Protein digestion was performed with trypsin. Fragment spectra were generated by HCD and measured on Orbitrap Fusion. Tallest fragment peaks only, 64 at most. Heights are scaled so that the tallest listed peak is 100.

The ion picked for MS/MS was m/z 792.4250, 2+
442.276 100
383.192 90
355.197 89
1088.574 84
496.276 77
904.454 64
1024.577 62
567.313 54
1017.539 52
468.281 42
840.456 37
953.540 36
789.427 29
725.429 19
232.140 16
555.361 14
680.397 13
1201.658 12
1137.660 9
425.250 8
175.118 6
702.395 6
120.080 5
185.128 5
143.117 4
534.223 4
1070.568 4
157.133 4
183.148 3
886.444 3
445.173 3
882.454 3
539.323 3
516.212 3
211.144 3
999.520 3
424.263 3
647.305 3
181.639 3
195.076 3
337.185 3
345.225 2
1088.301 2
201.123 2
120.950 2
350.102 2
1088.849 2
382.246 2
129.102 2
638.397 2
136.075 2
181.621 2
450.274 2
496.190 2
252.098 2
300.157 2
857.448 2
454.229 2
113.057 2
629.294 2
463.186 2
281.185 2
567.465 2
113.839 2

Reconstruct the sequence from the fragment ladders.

Neutral mass 1582.835 Da (precursor m/z 792.4250, 2+).

y ladder from the C-terminus, baseline water + proton = 19.018:
y1 175.118: +156.100 = R
y2 232.140: +57.022 = G
y3 345.225: +113.085 = L/I
y4 442.276: +97.051 = P
y5 555.361: +113.085 = L/I
y6 702.395: +147.034 = M(+15.99)
y7 789.427: +87.032 = S
y8 904.454: +115.027 = D
y9 1017.539: +113.085 = L/I
y10 1088.574: +71.035 = A
y11 1201.658: +113.084 = L/I
The gap from the last y ion to the whole peptide (MH+) is 382.18, which corresponds to an unread stretch

From the N-terminus, the b series, with one proton (1.007) as its origin:
b 383.192: +382.185 = an unread stretch
b 496.276: +113.084 = L/I
b 567.313: +71.037 = A
b 680.397: +113.084 = L/I
b 882.454: +202.057 = maybe D + S; order not shown

Result: [gap 382.185]LALDSM[Oxidation]LPLGR, incomplete where a mass is shown. L is written for L/I.

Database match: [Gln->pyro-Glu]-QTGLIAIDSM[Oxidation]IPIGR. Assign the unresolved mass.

Gap 382.185 -> [Gln->pyro-Glu]-QTGL (382.185)
Calculated mass 1582.839 Da; observed 1582.835 Da.

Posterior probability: 0.99
Interpreted peaks:
157.133	int(IA-28)
175.118	y1
183.148	int(IP-28)
185.128	int(IA)
195.076	b2-18
211.144	int(IP)
232.140	y2
252.098	b3-18
300.157	int(AID)
345.225	y3
350.102	int(DSM[Oxidation])
355.197	a4
383.192	b4
424.263	y4-18
425.250	y4-17
442.276	y4
463.186	int(IDSM[Oxidation])
468.281	a5
496.276	b5
555.361	y5
567.313	b6
638.397	y6-64
680.397	b7
702.395	y6
725.429	y7-64
789.427	y7
840.456	y8-64
882.454	b9
886.444	y8-18
904.454	y8
953.540	y9-64
999.520	y9-18
1017.539	y9
1024.577	y10-64
1070.568	y10-18
1088.574	y10
1137.660	y11-64
1201.658	y11